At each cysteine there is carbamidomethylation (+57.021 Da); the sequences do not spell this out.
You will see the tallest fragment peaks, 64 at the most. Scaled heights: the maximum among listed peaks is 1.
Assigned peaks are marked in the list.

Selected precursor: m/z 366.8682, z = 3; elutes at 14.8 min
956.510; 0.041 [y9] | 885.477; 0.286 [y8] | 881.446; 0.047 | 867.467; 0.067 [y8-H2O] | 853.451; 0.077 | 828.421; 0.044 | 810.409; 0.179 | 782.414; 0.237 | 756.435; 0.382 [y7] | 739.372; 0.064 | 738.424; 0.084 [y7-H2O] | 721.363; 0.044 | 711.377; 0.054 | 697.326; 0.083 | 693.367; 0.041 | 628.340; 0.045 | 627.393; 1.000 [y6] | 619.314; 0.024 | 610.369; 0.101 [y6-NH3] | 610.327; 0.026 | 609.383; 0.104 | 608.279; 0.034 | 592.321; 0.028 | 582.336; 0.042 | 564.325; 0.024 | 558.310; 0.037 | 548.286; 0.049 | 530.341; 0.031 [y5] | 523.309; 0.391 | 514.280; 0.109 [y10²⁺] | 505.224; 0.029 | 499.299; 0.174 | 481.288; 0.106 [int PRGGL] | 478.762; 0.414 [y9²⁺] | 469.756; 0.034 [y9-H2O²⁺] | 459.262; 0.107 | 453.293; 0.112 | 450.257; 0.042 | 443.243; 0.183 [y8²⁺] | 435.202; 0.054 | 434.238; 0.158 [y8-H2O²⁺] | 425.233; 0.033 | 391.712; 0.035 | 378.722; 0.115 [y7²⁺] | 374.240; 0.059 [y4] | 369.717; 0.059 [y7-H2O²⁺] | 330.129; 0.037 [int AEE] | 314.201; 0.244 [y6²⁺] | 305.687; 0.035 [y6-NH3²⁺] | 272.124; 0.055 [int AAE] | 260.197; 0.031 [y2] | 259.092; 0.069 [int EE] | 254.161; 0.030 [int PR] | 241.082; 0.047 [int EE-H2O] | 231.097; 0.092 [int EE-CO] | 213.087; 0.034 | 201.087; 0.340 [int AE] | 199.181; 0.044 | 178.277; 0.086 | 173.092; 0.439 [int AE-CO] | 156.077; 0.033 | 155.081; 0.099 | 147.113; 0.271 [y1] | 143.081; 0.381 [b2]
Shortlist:
- AAAEEPRGGLK (confident)
Formula: C46H79N15O16
Monoisotopic mass: 1097.5829 Da
Share of listed intensity explained: 67%
Backbone bonds with an ion: 9 of 10
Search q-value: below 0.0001
From protein: AF4/FMR2 family member 4 (AFF4, Q9UHB7)
Precursor neutral mass: 1097.583 Da
Order taken from the database: none

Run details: Species in the dataset: Homo sapiens and Mus musculus. Experimental condition: genotype: JMJD5 catalytically dead mutant. Enzyme used for proteolysis: trypsin. Spectra were acquired by HCD fragmentation; the instrument was Orbitrap Fusion Lumos.